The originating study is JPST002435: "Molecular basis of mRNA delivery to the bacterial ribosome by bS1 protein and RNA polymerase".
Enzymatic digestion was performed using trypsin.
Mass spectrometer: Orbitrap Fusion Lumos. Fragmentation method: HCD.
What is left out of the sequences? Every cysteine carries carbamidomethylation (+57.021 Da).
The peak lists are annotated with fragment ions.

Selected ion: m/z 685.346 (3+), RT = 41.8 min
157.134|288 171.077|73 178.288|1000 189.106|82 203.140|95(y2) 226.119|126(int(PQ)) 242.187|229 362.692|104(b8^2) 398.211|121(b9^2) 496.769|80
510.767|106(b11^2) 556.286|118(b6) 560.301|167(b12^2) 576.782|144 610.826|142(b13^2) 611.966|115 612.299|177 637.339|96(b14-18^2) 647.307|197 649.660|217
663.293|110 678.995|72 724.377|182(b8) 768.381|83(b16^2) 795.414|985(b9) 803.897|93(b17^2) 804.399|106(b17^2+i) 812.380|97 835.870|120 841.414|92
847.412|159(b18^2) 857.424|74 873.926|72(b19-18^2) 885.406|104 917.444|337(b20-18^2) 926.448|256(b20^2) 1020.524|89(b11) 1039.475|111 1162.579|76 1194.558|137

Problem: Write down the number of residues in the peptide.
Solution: Number of residues: 22.

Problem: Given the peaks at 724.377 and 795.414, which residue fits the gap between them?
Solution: Spacing 71.037 -> alanine (A), residue mass 71.037.

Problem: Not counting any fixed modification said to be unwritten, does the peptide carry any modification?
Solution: Modifications to report: none.

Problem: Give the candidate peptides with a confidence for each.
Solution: RAAGEAPAAPQVTAEDASASLA
Confidence: 99%

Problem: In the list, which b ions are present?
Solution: b6, b8, b9, b11, b12, b13, b16, b17, b18 and b20.

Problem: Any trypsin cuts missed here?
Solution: 1, located after R1.

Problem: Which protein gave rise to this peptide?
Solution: DNA-directed RNA polymerase subunit beta' (rpoC, P0A8T8), residues 1373 to 1394.

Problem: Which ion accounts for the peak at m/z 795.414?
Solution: m/z 795.414 is labelled b9, which refers to the first 9 residues (RAAGEAPAA), charge 1+.